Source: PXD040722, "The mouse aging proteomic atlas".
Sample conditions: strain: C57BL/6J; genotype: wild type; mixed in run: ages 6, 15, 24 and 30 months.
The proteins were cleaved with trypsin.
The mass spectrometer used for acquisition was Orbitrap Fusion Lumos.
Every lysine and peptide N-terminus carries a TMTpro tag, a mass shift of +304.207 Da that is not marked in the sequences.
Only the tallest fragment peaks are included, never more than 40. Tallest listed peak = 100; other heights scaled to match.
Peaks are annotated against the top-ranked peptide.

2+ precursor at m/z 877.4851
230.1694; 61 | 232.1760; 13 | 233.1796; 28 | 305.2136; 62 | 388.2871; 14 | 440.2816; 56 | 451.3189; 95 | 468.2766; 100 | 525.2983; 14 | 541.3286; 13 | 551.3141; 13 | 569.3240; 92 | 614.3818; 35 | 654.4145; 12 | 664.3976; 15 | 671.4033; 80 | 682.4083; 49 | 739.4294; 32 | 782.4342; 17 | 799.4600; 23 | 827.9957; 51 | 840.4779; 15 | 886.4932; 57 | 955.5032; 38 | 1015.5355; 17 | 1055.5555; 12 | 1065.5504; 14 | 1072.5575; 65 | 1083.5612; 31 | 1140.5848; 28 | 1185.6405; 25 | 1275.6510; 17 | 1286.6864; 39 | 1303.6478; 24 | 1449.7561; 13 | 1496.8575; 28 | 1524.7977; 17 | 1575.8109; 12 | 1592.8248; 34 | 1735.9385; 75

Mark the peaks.
451.3189 y1 +K | 614.3818 y2 +Y | 671.4033 y3 +G | 799.4600 y4 +Q | 886.4932 y5 +S | 1015.5355 y6 +E | 1072.5575 y7 +G | 1185.6405 y8 +L | 1286.6864 y9 +T | 468.2766 b1 +Y | 569.3240 b2 +T | 682.4083 b3 +L | 739.4294 b4 +G | 955.5032 b6 +ES | 1083.5612 b7 +Q | 1140.5848 b8 +G | 1303.6478 b9 +Y | 782.4342 y4-NH3 | 551.3141 b2-H2O | 664.3976 b3-H2O | 1065.5504 b7-H2O | 440.2816 a1 | 541.3286 a2 | 654.4145 a3 | 1275.6510 a9 | 305.2136 cleaved tag

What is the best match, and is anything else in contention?
YTLGESQGYK, probability 99%

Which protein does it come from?
Leukotriene A-4 hydrolase (Lta4h, P24527), residues 74 to 83.

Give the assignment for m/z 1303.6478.
m/z 1303.6478 = b9; the first 9 residues (YTLGESQGY), charge 1+.